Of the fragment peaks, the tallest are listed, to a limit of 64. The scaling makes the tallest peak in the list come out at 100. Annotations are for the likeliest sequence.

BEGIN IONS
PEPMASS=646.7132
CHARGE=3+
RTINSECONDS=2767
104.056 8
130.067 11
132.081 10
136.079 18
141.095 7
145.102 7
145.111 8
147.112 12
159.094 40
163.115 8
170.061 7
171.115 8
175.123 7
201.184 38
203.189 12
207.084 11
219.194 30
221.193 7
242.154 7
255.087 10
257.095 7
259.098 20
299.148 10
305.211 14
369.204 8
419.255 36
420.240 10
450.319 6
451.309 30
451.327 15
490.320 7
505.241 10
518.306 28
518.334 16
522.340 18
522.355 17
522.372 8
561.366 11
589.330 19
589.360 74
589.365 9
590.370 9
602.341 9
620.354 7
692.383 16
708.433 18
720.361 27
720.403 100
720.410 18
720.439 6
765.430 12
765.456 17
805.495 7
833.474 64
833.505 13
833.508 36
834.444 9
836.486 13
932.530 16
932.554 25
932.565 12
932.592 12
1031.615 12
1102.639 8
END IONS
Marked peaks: immonium W 159.09, intact tag 305.21, b1 419.26, y1 451.33, a2 490.32, b2 518.33, y2 522.36, a3 561.37, b3 589.36, y3 708.43, b4 720.40, y4 765.46, a5 805.50, b5 833.47, y5 836.49, b6 932.55, b7 1031.62, b8 1102.64
Proposed sequence: (+304.21)-NVAMLVVAAGWAK(+304.21) (0.99)
Error: -10.5 ppm | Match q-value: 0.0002 | Precursor neutral mass: 1937.118 Da | Residues the ladder does not order: none

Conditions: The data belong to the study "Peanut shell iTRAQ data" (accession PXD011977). The specimen is from Arachis hypogaea. Experimental condition: run type: fraction series; material: shell; extract: high-pH reversed-phase peptide fraction; itraq channels: mixed treatment conditions. Cleaved with trypsin. The experiment used TripleTOF 5600 as its mass spectrometer.